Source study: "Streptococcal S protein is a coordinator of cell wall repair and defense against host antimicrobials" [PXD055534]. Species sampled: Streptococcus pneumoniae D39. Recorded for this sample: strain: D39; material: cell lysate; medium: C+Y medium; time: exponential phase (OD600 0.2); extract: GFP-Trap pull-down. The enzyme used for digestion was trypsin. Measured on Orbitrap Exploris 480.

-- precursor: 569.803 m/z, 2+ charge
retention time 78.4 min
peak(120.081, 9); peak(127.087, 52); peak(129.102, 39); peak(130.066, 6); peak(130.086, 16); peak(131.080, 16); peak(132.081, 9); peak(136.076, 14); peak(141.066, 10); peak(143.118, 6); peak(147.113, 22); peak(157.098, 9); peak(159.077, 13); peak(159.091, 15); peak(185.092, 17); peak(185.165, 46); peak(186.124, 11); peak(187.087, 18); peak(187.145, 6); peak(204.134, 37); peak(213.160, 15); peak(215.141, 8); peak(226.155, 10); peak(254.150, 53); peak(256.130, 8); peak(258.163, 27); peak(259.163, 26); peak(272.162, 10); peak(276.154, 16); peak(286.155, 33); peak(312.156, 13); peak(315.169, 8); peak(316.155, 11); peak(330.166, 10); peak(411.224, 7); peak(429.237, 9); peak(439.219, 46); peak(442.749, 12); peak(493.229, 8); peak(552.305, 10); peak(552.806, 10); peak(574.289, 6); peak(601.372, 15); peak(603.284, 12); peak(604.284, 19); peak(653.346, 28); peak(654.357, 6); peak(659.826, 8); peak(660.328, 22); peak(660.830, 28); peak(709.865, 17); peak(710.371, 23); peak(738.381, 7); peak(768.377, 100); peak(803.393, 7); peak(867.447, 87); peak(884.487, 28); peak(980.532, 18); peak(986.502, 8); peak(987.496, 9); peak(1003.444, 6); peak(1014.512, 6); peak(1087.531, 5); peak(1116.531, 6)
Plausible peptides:
- GTIVDTIYEK, secure, 99%
PTMs: none | Formula: C51H83N11O18 | Calculated monoisotopic mass: 1137.5918 Da | Matched intensity: 45% | Protein: UDP-N-acetylglucosamine 1-carboxyvinyltransferase (murA1, A0A0H2ZNL3) | Taxon: Streptococcus pneumoniae | Order not shown by the fragments: G1-T2
Peak identities:
peak(120.081, 9) = unknown; peak(127.087, 52) = unknown; peak(129.102, 39) = y1-18; peak(130.066, 6) = unknown; peak(130.086, 16) = y1-17; peak(131.080, 16) = a2; peak(132.081, 9) = unknown; peak(136.076, 14) = immonium Y; peak(141.066, 10) = b2-18; peak(143.118, 6) = unknown; peak(147.113, 22) = y1; peak(157.098, 9) = unknown; peak(159.077, 13) = b2; peak(159.091, 15) = unknown; peak(185.092, 17) = unknown; peak(185.165, 46) = unknown; peak(186.124, 11) = unknown; peak(187.087, 18) = unknown; peak(187.145, 6) = unknown; peak(204.134, 37) = unknown; peak(213.160, 15) = unknown; peak(215.141, 8) = unknown; peak(226.155, 10) = unknown; peak(254.150, 53) = b3-18; peak(256.130, 8) = unknown; peak(258.163, 27) = unknown; peak(259.163, 26) = unknown; peak(272.162, 10) = b3; peak(276.154, 16) = y2; peak(286.155, 33) = unknown; peak(312.156, 13) = internal DTI-18; peak(315.169, 8) = unknown; peak(316.155, 11) = unknown; peak(330.166, 10) = internal DTI; peak(411.224, 7) = unknown; peak(429.237, 9) = internal TIVD; peak(439.219, 46) = y3; peak(442.749, 12) = unknown; peak(493.229, 8) = internal DTIY; peak(552.305, 10) = y4; peak(552.806, 10) = unknown; peak(574.289, 6) = unknown; peak(601.372, 15) = unknown; peak(603.284, 12) = unknown; peak(604.284, 19) = unknown; peak(653.346, 28) = y5; peak(654.357, 6) = unknown; peak(659.826, 8) = unknown; peak(660.328, 22) = unknown; peak(660.830, 28) = unknown; peak(709.865, 17) = unknown; peak(710.371, 23) = unknown; peak(738.381, 7) = unknown; peak(768.377, 100) = y6; peak(803.393, 7) = unknown; peak(867.447, 87) = y7; peak(884.487, 28) = unknown; peak(980.532, 18) = y8; peak(986.502, 8) = unknown; peak(987.496, 9) = unknown; peak(1003.444, 6) = unknown; peak(1014.512, 6) = unknown; peak(1087.531, 5) = unknown; peak(1116.531, 6) = unknown